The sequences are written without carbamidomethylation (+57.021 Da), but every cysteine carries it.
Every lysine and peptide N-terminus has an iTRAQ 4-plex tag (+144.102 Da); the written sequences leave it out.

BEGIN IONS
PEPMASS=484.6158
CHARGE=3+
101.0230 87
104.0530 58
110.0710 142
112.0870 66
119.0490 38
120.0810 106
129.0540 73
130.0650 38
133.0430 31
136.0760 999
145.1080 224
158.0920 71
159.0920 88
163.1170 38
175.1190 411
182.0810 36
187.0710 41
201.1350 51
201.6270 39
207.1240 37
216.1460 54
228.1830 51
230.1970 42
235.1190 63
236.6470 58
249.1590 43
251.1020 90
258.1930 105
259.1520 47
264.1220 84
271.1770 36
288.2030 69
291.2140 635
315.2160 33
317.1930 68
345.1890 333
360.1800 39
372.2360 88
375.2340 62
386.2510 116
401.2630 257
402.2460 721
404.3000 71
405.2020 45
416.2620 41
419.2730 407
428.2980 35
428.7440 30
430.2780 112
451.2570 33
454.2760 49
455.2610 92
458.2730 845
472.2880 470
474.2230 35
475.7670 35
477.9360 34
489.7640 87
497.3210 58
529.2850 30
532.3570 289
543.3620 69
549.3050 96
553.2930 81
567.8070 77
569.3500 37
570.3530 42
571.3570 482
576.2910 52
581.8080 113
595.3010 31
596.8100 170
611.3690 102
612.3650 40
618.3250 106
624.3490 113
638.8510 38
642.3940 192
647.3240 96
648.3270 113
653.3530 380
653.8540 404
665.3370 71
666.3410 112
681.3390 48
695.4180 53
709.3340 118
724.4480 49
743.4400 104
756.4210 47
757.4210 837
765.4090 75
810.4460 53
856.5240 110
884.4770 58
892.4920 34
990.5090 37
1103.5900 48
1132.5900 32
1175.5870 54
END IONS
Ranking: {"AELLADYLQK": 0.99}
Modifications: only the fixed ones | Chemical formula: C61[13C]6H110N14[15N]2O19 | Calculated monoisotopic mass: 1450.8275 Da | Error: -1.3 ppm | Bonds covered: 9 of 9 | Protein's organism: Mus musculus
Ions assigned:
- Imm-Y, 136.08
- tag ion, 145.11
- int AD, 187.07
- y2-17^2, 201.63
- b1, 216.15
- y1, 291.21
- a2, 317.19
- b2, 345.19
- y2-18, 401.26
- y2-17, 402.25
- y2, 419.27
- a3, 430.28
- b3, 458.27
- y3, 532.36
- a4, 543.36
- b4, 571.36
- b5, 642.39
- y4, 695.42
- b6, 757.42
- y5, 810.45

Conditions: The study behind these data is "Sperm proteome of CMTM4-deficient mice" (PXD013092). Sample source (organism): Mus musculus. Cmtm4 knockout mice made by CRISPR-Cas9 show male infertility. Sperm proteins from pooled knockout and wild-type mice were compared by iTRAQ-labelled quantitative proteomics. Recorded for this sample: material: sperm; itraq mix: Cmtm4 knockout and wild type. Digestion of the proteins employed trypsin. Measured on Q Exactive.